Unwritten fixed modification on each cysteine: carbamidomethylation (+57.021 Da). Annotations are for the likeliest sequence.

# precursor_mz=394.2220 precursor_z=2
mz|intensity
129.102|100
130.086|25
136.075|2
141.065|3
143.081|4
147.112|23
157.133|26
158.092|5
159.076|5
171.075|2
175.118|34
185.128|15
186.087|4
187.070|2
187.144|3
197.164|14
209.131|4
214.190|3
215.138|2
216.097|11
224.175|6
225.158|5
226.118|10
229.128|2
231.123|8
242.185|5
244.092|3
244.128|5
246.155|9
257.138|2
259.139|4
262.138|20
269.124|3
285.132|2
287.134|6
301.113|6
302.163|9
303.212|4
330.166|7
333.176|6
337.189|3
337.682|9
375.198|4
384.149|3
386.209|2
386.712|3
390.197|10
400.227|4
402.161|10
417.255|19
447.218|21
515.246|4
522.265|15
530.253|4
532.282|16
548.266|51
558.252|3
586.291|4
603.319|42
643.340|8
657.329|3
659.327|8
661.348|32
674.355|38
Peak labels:
175.12: y1
303.21: y2
417.26: y3
532.28: y4
603.32: y5
302.16: y5++
674.36: y6
337.68: y6++
185.13: b2
158.09: y1-NH3
400.23: y3-NH3
586.29: y5-NH3
657.33: y6-NH3
157.13: a2
301.11: internal ADN
Top hit: LAADNKR 0.99
Modified residues: none | Mass error: -6.8 ppm | Backbone bonds with an ion: 6 of 6 | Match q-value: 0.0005 | Source protein: HAUS augmin-like complex subunit 4 (Haus4, Q8BFT2) | Residues: 346-352 | Measured neutral mass: 786.429 Da

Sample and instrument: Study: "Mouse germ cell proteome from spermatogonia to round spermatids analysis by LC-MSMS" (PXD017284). Origin (species): Mus musculus. Conditions of this sample: material: male germ cells; fraction: fraction 1. Peptides were generated by digestion with trypsin. Mass spectrometer Q Exactive HF, fragmentation HCD.